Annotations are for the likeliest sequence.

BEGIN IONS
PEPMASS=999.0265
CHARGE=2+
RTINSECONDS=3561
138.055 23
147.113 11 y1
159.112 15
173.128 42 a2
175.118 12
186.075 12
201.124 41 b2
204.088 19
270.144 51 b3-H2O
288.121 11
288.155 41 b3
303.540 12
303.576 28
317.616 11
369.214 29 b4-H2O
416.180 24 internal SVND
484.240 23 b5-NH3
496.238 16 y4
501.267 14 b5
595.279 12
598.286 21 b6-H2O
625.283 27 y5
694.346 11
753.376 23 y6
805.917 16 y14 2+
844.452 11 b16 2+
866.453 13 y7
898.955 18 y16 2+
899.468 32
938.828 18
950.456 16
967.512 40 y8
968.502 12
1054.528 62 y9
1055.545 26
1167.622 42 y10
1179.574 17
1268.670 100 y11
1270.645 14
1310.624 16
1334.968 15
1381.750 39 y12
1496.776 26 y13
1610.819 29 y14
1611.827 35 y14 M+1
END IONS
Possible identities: {"SLSVNDITLSTLKEEGYK": "99%"}
PTMs: none; Theoretical neutral mass: 1996.0365 Da; Error: +1.0 ppm; Intensity explained: 71%; Cleavages seen: 15 of 17; Neutral mass: 1996.038 Da; Stretches of unproven order: S1-L2, E15-G16

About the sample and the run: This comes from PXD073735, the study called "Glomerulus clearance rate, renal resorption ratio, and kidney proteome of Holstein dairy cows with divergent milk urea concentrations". Derived from Bos taurus. Experimental condition: strain: German Holstein; material: kidney cortex and medulla; medium: total mixed ration, 15% crude protein. Peptides were generated by digestion with trypsin. Data acquired on Q Exactive HF.